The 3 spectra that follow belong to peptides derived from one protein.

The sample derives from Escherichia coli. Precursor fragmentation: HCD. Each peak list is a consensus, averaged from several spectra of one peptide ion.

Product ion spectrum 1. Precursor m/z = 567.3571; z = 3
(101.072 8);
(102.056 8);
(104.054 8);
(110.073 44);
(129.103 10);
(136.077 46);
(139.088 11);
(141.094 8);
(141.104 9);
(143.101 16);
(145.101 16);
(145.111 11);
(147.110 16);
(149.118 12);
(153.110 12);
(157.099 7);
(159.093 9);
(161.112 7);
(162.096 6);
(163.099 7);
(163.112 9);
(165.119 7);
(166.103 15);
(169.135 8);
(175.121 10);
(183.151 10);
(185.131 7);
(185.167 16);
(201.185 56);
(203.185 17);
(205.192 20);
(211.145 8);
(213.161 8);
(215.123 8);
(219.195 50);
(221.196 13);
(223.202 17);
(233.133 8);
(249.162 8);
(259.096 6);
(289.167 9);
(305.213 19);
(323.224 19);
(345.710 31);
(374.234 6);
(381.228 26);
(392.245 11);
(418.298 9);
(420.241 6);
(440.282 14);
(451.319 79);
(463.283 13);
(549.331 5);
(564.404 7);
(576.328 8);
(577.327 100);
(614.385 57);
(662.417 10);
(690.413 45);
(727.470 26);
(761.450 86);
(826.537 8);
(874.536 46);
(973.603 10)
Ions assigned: 136.08 immonium Y | 185.13 internal IA | 185.17 internal LV-CO | 213.16 internal LV | 305.21 intact tag | 392.25 b1 | 451.32 y1 | 463.28 b2 | 549.33 a3 | 577.33 b3 | 614.39 y2 | 662.42 a4 | 690.41 b4 | 727.47 y3 | 761.45 b5 | 826.54 y4 | 874.54 b6 | 973.60 b7
Peptide matches: {"(+304.21)-SANIALVLYK(+304.21)": "very high"}

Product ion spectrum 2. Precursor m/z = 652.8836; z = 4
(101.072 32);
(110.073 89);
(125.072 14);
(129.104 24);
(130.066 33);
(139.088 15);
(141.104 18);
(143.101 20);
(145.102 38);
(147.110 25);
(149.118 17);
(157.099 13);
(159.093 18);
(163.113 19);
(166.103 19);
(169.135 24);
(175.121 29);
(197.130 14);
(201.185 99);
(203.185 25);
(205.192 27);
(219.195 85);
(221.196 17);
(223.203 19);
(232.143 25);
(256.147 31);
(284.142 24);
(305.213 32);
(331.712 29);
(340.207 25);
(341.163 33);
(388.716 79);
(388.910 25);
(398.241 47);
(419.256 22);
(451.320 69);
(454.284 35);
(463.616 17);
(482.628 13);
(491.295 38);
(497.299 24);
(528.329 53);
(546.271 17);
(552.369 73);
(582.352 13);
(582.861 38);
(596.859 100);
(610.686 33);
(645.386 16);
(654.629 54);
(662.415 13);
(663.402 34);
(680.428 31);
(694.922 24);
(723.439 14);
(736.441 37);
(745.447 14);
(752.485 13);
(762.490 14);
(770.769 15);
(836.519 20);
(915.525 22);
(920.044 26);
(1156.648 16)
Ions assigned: 101.07 immonium Q | 110.07 immonium H | 129.10 internal GV-CO | 157.10 internal GV | 159.09 immonium W | 169.14 internal PV-CO | 197.13 internal PV | 256.15 internal PW-CO | 284.14 internal PW | 305.21 intact tag | 331.71 y3-H2O++ | 341.16 internal PWG | 398.24 b5+++ | 419.26 b1 | 451.32 y1 | 463.62 b7+++ | 497.30 b8+++ | 528.33 b4++ | 552.37 y2 | 596.86 b5++ | 610.69 b11+++ | 645.39 b6++ | 662.42 y3-H2O | 663.40 y3-NH3 | 680.43 y3 | 694.92 b7++ | 736.44 b8-H2O++ | 745.45 b8++ | 836.52 y5 | 915.53 b11++
Peptide matches: {"(+304.21)-NFGK(+304.21)HPVTPWGVQTK(+304.21)": "very high"}

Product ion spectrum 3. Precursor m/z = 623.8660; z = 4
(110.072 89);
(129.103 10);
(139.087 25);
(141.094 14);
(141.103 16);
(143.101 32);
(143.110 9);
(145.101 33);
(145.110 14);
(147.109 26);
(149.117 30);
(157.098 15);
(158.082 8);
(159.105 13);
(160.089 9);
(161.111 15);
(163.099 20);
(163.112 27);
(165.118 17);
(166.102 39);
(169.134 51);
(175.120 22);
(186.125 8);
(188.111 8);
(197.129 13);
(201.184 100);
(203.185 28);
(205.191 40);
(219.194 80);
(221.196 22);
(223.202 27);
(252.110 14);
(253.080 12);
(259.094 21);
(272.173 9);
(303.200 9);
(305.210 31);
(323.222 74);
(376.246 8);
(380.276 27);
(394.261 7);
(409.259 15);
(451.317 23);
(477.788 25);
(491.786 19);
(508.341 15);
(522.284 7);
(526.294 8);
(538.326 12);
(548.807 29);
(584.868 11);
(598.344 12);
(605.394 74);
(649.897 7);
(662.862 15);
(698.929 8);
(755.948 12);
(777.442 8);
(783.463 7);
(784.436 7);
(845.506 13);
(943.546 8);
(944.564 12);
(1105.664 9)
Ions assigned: 110.07 immonium H | 303.20 y3++ | 305.21 intact tag | 451.32 y1 | 491.79 b7++ | 508.34 y2 | 548.81 b8++ | 584.87 y5++ | 598.34 b9++ | 605.39 y3 | 662.86 b10++ | 698.93 y7++ | 755.95 y8++ | 845.51 b6
Peptide matches: {"(+304.21)-PVGSTVHNVEMK(+304.21)PGK(+304.21)": "very high"}

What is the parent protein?
Large ribosomal subunit protein uL2 (rplB, P60422).

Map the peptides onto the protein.
SANIALVLYK (88-97), PVGSTVHNVEMKPGK (136-150), NFGKHPVTPWGVQTK (239-253).

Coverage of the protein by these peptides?
Coverage by residue: 40 of 273 (15%).